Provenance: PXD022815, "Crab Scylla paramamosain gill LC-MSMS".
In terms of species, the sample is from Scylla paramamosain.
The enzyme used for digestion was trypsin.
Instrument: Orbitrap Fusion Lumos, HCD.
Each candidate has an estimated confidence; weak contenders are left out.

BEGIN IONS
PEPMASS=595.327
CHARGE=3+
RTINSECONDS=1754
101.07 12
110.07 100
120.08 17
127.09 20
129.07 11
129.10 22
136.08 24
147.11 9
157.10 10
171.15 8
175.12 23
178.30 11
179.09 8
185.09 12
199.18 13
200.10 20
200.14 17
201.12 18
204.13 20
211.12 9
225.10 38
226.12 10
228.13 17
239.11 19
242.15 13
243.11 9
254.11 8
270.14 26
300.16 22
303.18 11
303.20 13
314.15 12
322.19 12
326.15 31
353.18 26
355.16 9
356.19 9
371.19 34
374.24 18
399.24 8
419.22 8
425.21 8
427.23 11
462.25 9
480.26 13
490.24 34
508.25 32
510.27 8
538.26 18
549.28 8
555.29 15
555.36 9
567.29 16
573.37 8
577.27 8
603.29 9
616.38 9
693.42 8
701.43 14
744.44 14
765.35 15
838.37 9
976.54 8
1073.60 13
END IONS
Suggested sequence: none found
Measured neutral mass: 1782.959 Da